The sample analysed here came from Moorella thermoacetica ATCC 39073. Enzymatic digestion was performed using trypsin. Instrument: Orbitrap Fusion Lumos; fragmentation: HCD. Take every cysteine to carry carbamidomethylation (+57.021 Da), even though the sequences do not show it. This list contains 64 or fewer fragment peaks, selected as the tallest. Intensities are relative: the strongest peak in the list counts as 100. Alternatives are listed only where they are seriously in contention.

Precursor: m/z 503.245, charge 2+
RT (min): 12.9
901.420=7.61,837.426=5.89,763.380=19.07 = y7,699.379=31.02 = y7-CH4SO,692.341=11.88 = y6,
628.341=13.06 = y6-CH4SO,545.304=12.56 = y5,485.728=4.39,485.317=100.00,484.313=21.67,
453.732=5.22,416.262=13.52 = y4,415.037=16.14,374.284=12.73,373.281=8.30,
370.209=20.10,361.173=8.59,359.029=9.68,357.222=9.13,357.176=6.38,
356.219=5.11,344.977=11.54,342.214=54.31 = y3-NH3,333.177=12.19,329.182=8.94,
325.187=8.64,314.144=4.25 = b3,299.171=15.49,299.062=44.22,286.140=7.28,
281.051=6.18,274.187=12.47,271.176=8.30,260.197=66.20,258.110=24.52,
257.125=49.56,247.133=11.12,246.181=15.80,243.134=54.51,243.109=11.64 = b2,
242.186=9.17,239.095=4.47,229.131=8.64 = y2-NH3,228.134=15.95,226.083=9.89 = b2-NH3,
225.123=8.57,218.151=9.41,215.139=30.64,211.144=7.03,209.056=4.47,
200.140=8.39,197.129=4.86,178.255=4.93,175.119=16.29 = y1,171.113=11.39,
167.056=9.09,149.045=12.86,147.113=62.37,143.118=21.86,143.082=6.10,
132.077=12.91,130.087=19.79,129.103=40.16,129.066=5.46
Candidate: NQAM[Oxidation]EGLAR - 90%
Molecular formula: C39H68N14O15S
Share of listed intensity explained: 19%
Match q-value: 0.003
Observed mass: 1004.475 Da
Residues whose order the peaks leave open: N1-Q2, G6-A8